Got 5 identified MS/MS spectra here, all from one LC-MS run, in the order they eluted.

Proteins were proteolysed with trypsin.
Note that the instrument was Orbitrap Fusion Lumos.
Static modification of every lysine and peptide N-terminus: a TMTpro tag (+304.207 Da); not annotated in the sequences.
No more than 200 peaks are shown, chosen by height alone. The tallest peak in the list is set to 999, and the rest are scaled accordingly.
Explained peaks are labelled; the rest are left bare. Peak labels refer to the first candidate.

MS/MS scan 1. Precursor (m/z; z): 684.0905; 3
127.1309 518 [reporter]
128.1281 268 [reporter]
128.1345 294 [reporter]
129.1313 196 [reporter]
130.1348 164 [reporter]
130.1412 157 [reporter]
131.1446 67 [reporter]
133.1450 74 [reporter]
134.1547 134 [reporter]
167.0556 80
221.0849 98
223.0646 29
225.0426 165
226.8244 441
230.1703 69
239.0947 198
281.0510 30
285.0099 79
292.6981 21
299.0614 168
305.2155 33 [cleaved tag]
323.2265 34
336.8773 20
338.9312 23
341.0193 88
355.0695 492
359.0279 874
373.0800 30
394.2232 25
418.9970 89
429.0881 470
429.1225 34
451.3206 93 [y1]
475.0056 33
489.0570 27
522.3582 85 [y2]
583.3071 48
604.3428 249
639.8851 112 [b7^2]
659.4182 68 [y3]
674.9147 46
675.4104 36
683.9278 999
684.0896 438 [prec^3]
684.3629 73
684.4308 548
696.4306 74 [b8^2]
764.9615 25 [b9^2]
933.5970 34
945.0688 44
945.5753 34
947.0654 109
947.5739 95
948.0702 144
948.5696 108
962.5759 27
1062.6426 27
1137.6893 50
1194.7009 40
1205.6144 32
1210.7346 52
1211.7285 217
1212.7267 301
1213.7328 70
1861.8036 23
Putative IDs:
#1 KAELGGNIHAK: 0.90
Precursor error: -1.0 ppm | Bond coverage: 4 of 10 | Residues the ladder does not order: K1-N7

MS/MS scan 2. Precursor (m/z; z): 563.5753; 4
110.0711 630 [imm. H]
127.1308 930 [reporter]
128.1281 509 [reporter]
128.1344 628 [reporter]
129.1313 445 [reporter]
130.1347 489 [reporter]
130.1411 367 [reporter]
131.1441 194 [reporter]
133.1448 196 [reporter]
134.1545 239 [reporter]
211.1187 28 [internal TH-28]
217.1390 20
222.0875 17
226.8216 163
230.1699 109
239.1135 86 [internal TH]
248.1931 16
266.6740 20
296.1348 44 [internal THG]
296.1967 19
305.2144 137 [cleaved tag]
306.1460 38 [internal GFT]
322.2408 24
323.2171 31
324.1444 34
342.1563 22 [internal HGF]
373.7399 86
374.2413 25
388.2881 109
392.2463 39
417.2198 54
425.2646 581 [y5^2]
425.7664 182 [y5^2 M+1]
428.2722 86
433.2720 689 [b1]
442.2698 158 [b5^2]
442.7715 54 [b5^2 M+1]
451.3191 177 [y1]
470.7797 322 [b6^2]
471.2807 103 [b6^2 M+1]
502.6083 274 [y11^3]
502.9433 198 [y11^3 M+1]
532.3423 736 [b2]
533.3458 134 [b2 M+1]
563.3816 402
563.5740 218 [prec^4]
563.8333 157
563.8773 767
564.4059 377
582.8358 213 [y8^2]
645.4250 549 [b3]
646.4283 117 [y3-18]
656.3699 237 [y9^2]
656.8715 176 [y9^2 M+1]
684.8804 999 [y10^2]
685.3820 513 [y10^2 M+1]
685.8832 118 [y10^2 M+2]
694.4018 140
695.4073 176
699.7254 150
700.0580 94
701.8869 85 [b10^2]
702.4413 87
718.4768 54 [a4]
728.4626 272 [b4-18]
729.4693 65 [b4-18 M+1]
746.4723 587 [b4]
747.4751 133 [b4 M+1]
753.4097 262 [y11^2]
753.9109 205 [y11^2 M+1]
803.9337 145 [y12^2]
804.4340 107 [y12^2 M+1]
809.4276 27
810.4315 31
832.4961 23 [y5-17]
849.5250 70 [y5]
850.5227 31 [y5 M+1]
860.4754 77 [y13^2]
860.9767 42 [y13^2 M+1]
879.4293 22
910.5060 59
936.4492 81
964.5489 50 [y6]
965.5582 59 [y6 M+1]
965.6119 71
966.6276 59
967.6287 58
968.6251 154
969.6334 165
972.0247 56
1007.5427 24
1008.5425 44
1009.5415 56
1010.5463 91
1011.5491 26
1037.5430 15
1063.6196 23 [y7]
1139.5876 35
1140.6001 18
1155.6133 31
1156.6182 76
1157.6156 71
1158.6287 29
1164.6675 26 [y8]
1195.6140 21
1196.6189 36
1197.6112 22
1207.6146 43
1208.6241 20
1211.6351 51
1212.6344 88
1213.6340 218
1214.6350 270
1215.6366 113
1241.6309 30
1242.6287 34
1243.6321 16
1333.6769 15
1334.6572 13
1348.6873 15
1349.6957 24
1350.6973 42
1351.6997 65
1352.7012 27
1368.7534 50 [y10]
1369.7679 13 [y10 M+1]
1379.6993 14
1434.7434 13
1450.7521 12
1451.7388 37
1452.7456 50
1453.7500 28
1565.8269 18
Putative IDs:
#1 QVLTHGFTVDGQGRK: 0.99
Precursor error: -0.4 ppm | Bond coverage: 11 of 14 | Residues the ladder does not order: G11-R14

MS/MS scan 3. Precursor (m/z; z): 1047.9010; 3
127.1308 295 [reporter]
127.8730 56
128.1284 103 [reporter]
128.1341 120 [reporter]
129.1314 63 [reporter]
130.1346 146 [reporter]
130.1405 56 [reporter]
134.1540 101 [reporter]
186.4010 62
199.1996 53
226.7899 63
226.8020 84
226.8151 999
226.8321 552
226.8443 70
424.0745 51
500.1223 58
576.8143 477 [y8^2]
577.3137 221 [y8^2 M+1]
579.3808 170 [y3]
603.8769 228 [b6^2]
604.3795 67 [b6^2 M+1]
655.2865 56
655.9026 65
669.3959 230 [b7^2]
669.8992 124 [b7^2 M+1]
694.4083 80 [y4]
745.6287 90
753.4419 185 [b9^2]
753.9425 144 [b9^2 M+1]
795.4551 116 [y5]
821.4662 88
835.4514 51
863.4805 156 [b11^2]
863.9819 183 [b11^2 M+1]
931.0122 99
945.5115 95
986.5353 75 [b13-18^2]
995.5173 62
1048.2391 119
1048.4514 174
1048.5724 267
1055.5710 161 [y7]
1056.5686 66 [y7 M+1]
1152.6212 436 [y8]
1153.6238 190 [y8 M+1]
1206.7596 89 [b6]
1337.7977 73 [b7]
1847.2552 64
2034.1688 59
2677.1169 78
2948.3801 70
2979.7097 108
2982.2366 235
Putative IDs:
#1 VKAQGNMPAYGYTPPYTDGAK: 0.90
Precursor error: +0.8 ppm | Bond coverage: 9 of 20 | Residues the ladder does not order: V1-N6, P8-A9, Y10-G11, Y12-T13, P15-Y16, G19-K21

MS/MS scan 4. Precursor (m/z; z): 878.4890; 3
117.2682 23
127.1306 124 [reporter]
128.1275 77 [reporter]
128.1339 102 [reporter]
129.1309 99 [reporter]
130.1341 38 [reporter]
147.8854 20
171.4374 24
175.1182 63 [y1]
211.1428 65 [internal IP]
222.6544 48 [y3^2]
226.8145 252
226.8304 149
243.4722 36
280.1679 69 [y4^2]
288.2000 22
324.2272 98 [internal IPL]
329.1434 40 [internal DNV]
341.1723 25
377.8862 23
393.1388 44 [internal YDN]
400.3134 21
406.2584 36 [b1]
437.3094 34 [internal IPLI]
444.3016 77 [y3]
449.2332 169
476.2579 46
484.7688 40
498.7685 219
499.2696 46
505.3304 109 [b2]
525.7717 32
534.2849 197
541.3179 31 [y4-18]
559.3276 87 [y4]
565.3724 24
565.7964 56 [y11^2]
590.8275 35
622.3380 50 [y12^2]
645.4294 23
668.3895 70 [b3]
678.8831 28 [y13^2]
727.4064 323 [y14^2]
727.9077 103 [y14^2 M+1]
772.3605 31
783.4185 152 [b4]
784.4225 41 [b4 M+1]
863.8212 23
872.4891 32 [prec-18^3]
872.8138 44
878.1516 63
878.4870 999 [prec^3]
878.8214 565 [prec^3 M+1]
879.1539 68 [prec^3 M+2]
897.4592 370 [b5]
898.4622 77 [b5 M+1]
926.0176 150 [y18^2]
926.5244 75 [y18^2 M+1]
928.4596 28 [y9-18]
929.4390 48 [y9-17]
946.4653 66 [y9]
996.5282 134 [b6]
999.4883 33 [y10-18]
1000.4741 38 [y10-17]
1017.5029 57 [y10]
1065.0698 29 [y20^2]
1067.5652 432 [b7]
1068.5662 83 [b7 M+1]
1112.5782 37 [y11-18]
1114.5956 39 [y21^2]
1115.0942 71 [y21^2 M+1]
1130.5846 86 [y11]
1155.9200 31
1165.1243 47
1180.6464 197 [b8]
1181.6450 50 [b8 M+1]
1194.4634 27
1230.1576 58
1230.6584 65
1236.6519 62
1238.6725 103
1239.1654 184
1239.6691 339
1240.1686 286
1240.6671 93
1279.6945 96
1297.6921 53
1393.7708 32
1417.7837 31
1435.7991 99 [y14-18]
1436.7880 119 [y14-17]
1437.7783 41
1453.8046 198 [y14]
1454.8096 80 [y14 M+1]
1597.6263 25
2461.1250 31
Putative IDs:
#1 TVYDNVAIPLIIAGASGDDIRR: 0.98
Precursor error: -2.2 ppm | Bond coverage: 16 of 21 | Residues the ladder does not order: G14-D18, I20-R21

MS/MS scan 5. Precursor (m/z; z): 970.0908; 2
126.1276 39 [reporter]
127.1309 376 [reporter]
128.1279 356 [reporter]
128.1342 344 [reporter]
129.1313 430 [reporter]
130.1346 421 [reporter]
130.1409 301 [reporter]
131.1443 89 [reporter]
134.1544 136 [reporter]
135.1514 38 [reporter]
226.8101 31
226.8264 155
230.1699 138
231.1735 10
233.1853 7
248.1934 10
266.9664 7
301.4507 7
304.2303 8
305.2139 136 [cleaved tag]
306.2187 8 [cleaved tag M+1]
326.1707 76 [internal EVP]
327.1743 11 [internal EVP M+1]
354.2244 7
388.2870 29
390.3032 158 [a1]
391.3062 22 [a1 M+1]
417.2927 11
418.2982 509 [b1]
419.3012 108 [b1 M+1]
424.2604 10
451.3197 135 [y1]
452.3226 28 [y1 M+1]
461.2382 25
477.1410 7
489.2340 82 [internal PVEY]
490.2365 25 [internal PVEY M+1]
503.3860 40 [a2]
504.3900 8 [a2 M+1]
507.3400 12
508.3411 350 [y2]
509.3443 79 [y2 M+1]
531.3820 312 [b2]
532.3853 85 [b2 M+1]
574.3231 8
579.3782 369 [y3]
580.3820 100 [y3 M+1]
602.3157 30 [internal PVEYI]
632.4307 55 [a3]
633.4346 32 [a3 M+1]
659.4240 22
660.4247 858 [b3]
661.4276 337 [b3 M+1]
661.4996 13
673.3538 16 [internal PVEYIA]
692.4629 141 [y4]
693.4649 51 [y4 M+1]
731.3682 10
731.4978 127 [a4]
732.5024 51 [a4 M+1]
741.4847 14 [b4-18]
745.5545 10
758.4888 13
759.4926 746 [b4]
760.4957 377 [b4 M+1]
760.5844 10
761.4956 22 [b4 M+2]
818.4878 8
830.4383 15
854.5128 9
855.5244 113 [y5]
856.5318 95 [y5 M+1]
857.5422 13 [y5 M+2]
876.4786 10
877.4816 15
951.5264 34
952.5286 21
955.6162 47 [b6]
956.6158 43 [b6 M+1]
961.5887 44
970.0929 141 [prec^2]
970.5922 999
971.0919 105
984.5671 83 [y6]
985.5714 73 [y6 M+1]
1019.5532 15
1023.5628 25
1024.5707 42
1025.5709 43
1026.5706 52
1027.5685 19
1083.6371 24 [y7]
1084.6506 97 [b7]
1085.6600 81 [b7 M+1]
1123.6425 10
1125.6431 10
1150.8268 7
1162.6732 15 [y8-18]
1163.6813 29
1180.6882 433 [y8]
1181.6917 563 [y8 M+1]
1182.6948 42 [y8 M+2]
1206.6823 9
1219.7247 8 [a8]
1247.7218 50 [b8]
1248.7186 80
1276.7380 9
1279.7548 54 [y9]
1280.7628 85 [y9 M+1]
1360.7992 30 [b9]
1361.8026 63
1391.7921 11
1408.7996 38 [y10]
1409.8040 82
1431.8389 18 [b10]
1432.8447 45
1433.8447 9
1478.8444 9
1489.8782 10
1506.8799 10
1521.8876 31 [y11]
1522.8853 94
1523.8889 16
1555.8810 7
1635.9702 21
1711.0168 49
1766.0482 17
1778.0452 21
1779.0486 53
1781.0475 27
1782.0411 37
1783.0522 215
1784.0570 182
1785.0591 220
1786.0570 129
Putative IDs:
#1 LIEVPVEYIAGK: 0.99
Precursor error: -0.8 ppm | Bond coverage: 11 of 11 | Residues the ladder does not order: none